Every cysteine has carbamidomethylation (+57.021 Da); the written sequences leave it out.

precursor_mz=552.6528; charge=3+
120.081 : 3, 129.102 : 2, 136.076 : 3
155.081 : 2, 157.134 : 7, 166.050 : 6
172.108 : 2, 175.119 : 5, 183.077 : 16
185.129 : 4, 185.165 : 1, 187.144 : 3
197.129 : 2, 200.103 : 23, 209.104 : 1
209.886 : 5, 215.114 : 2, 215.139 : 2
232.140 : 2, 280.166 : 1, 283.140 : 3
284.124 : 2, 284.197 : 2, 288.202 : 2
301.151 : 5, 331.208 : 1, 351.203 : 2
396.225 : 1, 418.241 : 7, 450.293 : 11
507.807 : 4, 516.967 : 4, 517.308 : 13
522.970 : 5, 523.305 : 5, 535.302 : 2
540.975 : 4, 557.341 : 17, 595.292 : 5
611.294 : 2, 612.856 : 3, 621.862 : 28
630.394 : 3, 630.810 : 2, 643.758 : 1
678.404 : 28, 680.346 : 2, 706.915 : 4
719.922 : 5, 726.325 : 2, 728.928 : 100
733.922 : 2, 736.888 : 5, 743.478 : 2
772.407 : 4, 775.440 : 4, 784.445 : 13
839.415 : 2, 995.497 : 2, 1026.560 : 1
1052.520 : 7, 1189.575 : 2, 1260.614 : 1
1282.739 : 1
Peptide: AQTLEVDRLIVSVGR - firm
Chemical formula: C71H126N22O23
Error: -0.0 ppm
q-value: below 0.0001
Source protein: Dihydrolipoyl dehydrogenase (odhL, P52992)
Position in protein: 267-281
Residues the ladder does not order: A1-Q2
Fragment matches: 175.119 (y1 +R) | 232.140 (y2 +G) | 331.208 (y3 +V) | 418.241 (y4 +S) | 517.308 (y5 +V) | 630.394 (y6 +I) | 743.478 (y7 +L) | 450.293 (y8^2 +R) | 507.807 (y9^2 +D) | 557.341 (y10^2 +V) | 621.862 (y11^2 +E) | 678.404 (y12^2 +L) | 728.928 (y13^2 +T) | 200.103 (b2 +AQ) | 301.151 (b3 +T) | 1026.560 (b9) | 215.114 (y2-NH3) | 612.856 (y11-H2O^2) | 719.922 (y13-H2O^2) | 784.445 (y14-NH3^2) | 183.077 (b2-NH3) | 283.140 (b3-H2O) | 284.124 (b3-NH3) | 396.225 (b4-H2O) | 172.108 (a2) | 187.144 (internal TL-CO) | 197.129 (internal TL-H2O) | 215.139 (internal TL)
Probably mixed in: IALVAHGGVLDCLYR, 3+, precursor 552.97. Ions: 185.129 (b2) | 611.294 (y4) | 726.325 (y5) | 995.497 (y8) | 1052.520 (y9) | 1189.575 (y10) | 1260.614 (y11)

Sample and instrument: Taxonomy: Cupriavidus necator H16. Conditions of this sample: strain: H16 (DSM 428); genome: GCA_000009285.2; material: whole cells; setting: chemostat steady state; medium: minimal medium, ammonium limitation (fructose carbon source); dilution rate: 0.25 per hour. Enzyme: trypsin. These are HCD spectra acquired on Q Exactive HF.